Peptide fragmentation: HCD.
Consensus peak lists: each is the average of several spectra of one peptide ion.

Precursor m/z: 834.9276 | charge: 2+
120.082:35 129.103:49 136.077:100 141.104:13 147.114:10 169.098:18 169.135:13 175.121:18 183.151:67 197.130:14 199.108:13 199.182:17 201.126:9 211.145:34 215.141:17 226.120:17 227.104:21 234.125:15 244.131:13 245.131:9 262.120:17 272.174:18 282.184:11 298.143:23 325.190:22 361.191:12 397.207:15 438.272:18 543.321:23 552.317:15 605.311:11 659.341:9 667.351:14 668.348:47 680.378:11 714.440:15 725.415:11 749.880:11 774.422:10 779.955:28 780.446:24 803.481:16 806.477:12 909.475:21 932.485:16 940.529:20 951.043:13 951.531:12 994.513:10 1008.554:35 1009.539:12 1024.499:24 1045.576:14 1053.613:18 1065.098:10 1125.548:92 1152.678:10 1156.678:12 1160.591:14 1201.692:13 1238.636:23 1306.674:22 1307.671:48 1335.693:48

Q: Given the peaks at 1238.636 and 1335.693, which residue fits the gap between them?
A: Delta = 97.057; match: proline (P) (residue mass 97.053).

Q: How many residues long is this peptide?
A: It has 14 residues.

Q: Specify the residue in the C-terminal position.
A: R, that is, arginine.

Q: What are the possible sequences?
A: LGYPITDDL(me)DIYTR (confident)

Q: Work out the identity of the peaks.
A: 136.08 [immonium Y]; 1125.55 [y9]; 1335.69 [y11]; 668.35 [y11(2+)]; 1024.50 [y8]; 1238.64 [y10]; 909.48 [y7]; 175.12 [y1]; 552.32 [y4]; 667.35 [y5]; 749.88 [y12(2+)]; 659.34 [y11-18(2+)]

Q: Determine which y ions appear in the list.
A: y1, y4, y5, y7, y8, y9, y10, y11 and y12.

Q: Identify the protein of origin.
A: Outer membrane protein A (ompA, P0A910), residues 104 to 117.

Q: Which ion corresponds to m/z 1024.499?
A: m/z 1024.499 is due to y8, that is, the last 8 residues (DDLDIYTR), charge 1+.